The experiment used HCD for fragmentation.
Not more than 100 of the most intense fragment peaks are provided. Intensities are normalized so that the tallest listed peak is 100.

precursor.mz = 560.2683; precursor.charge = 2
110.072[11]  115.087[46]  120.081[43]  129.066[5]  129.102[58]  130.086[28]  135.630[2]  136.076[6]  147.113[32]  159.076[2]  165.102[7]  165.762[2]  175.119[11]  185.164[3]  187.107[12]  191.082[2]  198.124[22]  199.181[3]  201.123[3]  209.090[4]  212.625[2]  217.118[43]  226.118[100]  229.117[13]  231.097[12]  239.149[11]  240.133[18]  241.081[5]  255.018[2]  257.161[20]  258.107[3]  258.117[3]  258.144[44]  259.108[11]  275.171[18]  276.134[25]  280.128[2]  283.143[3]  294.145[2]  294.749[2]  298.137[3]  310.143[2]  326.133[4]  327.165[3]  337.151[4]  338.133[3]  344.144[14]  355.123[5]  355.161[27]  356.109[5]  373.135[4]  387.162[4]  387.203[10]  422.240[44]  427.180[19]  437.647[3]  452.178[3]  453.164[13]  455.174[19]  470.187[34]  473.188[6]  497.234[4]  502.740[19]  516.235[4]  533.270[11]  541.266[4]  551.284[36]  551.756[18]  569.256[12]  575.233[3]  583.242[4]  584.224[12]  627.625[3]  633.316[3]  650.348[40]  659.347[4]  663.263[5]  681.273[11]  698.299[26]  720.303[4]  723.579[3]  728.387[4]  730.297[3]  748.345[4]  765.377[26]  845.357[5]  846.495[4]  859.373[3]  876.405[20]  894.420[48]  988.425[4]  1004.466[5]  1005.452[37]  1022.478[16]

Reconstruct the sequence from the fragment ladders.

Precursor neutral mass is 1118.522 Da (m/z 560.2683, charge state 2+).

Stepping through the y ions from the C-terminus, beginning from water plus a proton (19.018):
y1 147.113: +128.095 = K
y2 275.171: +128.058 = Q
y3 422.240: +147.069 = F
y4 551.284: +129.044 = E
y5 650.348: +99.064 = V
y6 765.377: +115.029 = D
y7 894.420: +129.043 = E
y8 1022.478: +128.058 = Q
Gap from the last y ion to MH+: 97.05 = P

b ions, from the N-terminus, starting at a proton (1.007):
b2 226.118: +225.111 = possibly P + Q (order not shown)
b3 355.161: +129.043 = E
b4 470.187: +115.026 = D
b5 569.256: +99.069 = V
b6 698.299: +129.043 = E
MH+ - H2O - last b ion: 403.22 = residues not identified by this step

The peptide PQEDVEFQK is the match, with a theoretical mass of 1118.524 Da.

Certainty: almost certain, 99%
Assignments:
m/z 120.081: F immonium
m/z 129.102: y1-H2O
m/z 130.086: y1-NH3
m/z 147.113: y1
m/z 198.124: a2
m/z 201.123: int. VE-CO
m/z 209.090: b2-NH3
m/z 226.118: b2
m/z 229.117: int. VE
m/z 257.161: y2-H2O
m/z 258.107: int. QE
m/z 258.144: y2-NH3
m/z 275.171: y2
m/z 276.134: int. FQ
m/z 326.133: int. EDV-H2O
m/z 327.165: a3
m/z 337.151: b3-H2O
m/z 338.133: b3-NH3
m/z 344.144: int. EDV
m/z 355.123: int. QED-H2O
m/z 355.161: b3
m/z 373.135: int. QED
m/z 422.240: y3
m/z 452.178: b4-H2O
m/z 453.164: b4-NH3
m/z 470.187: b4
m/z 473.188: int. EDVE
m/z 502.740: y8-H2O²⁺
m/z 533.270: y4-H2O
m/z 551.284: y4
m/z 551.756: parent-NH3²⁺
m/z 569.256: b5
m/z 650.348: y5
m/z 681.273: b6-NH3
m/z 698.299: b6
m/z 748.345: y6-NH3
m/z 765.377: y6
m/z 876.405: y7-H2O
m/z 894.420: y7
m/z 1004.466: y8-H2O
m/z 1005.452: y8-NH3
m/z 1022.478: y8